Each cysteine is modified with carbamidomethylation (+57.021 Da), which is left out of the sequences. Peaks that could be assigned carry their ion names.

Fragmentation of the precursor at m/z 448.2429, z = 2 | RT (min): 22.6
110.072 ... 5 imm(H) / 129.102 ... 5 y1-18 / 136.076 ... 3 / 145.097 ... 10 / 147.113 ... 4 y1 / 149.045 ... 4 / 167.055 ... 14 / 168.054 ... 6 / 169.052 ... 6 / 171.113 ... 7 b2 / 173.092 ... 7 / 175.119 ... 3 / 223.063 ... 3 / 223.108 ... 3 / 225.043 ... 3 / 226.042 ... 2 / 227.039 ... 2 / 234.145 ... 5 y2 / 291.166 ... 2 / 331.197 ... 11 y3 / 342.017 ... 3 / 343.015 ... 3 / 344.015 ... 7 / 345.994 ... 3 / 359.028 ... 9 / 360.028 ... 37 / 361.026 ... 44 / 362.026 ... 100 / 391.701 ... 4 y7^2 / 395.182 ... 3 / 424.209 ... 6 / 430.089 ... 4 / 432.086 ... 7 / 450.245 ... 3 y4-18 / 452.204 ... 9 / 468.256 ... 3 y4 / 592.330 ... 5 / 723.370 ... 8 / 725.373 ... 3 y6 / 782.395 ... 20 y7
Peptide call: IGAWHPSK
Match probability: 0.99
Also possible: none
Mods: none; Formula: C42H62N12O10; Calculated monoisotopic mass: 894.4712 Da; Intensity explained: 18%; Bonds covered: 6 of 7; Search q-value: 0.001; From protein: 60s ribosomal protein l3 (A0A0F7SSD0); Location: 253-260; Observed mass: 894.471 Da

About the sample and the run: Derived from Phaffia rhodozyma. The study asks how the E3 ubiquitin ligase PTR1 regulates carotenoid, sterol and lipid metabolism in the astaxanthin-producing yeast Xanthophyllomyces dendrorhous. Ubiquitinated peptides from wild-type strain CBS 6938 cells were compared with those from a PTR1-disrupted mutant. Conditions of this sample: strain: CBS 6938; material: cells; time: 12 h culture; extract: K-ε-GG ubiquitin remnant peptide enrichment. Digestion protease: trypsin. The fragmentation method was HCD, and the measurements were made on Q Exactive HF-X.